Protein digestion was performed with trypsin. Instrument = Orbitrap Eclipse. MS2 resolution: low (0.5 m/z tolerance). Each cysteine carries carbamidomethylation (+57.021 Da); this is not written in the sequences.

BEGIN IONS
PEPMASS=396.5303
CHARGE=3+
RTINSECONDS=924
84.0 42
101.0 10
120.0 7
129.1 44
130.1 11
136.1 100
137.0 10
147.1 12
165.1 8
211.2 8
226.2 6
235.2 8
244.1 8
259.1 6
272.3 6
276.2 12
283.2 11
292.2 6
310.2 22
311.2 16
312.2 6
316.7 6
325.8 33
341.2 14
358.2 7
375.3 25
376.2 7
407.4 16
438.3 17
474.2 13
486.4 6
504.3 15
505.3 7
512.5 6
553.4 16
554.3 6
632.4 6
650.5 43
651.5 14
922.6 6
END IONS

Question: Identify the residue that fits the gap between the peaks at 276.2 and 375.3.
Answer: A residue mass of 99.1, that of valine (V), matches the observed gap of 99.1.

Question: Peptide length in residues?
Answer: It has 9 residues.

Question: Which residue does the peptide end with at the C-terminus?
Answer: Lysine, symbol K.

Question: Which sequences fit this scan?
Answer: M(ox)QVYPDKYK, 0.99

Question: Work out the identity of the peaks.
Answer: 147.1 = y1 | 310.2 = y2 | 438.3 = y3 | 553.4 = y4 | 650.5 = y5 | 325.8 = y5²⁺ | 407.4 = y6²⁺ | 276.2 = b2 | 375.3 = b3 | 129.1 = y1-H2O | 292.2 = y2-H2O | 632.4 = y5-H2O | 316.7 = y5-H2O²⁺ | 259.1 = b2-NH3 | 358.2 = b3-NH3 | 120.0 = a1 | 136.1 = Y immonium | 376.2 = b3 13C | 554.3 = y4 13C | 651.5 = y5 13C

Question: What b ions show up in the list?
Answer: b2 and b3.

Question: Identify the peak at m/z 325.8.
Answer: Peak m/z 325.8 -> y5²⁺: the last 5 residues (PDKYK), charge 2+.

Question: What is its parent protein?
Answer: Phosphate carrier, putative (TGME49_278990, A0A125YTR3), residues 214 to 222.

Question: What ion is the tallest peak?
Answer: m/z 136.1: Y immonium, the immonium ion of tyrosine.